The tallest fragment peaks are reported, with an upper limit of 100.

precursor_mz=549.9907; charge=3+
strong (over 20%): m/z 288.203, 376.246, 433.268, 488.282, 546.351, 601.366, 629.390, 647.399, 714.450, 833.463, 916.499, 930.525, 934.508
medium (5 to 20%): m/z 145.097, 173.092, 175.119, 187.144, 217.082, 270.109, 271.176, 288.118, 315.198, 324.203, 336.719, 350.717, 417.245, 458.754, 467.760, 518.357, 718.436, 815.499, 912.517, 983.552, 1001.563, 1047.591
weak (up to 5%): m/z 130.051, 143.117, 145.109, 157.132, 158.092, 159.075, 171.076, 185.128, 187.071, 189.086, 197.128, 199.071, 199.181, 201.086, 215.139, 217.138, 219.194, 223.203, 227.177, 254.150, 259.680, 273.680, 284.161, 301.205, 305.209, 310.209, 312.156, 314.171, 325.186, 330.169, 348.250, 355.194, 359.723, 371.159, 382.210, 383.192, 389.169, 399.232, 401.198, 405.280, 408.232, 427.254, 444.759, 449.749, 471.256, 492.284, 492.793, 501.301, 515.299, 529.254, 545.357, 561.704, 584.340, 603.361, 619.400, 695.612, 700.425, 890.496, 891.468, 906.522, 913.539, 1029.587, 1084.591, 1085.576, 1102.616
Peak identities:
145.097	int TA-CO
157.132	int LA-CO
158.092	y1-NH3
159.075	int AD-CO
173.092	int TA
175.119	y1
185.128	int LA
187.071	int AD
187.144	int LT-CO
189.086	int DT-CO
197.128	int LT-H2O
199.071	int DT-H2O
199.181	int LL-CO
201.086	int AE
215.139	int LT
217.082	int DT
227.177	int LL
270.109	int TAD-H2O
271.176	y2-NH3
288.118	int TAD
288.203	y2
314.171	int LAE
348.250	a1
376.246	b1
389.169	int TADT
399.232	y3-H2O
405.280	a2
417.245	y3
427.254	int LLAE
433.268	b2
471.256	y4-NH3
488.282	y4
492.284	y9-H2O++
518.357	a3
546.351	b3
584.340	y5-NH3
601.366	y5
629.390	b4-H2O
647.399	b4
700.425	b5-H2O
714.450	y6
718.436	b5
815.499	y7
833.463	b6
906.522	a7
912.517	y8-H2O
916.499	b7-H2O
930.525	y8
934.508	b7
983.552	y9-H2O
1001.563	y9
1029.587	b8-H2O
1047.591	b8
1084.591	y10-H2O
1085.576	y10-NH3
1102.616	y10
Candidates, best first:
#1 (itraq8)-AGLTADTLLAELR - firm, 99%
Mods: an iTRAQ 8-plex tag on the N-terminus; Elemental formula: C65[13C]7H126N19[15N]O23; Mass error: -0.4 ppm; Bond coverage: 12 of 12; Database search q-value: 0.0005; Protein match: peptidylprolyl isomerase (PHATRDRAFT_bd1648, B7S404); Neutral mass: 1646.950 Da; Order not shown by the fragments: none

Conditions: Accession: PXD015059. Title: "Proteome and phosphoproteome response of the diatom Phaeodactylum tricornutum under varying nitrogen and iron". Taxon: Phaeodactylum tricornutum. Recorded for this sample: material: cells. The proteins underwent trypsin digestion. Spectrometer: LTQ Orbitrap Velos.